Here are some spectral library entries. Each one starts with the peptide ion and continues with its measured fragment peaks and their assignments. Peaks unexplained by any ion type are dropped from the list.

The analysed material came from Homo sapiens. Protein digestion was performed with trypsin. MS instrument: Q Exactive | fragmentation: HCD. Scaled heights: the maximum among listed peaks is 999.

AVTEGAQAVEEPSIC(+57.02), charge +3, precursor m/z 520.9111
101.071 59 immonium Q
102.055 160 immonium E
133.043 227 immonium C(cam)
143.118 349 a2+
167.081 144 int. PS-H2O
171.113 170 b2+
173.128 103 int. VT-CO
179.048 999 y1+
183.113 45 int. VT-H2O
185.092 94 int. PS
201.123 83 int. VT
231.098 52 int. TE
259.092 67 int. EE
280.165 77 int. PSI-H2O
292.132 140 y2+
298.176 46 int. PSI
476.217 237 y4+
511.250 47 b6-H2O+
529.260 49 b6+
639.311 61 b7-H2O+
657.320 116 b7+
710.343 57 b8-H2O+
728.357 146 b8+
Probability: 99%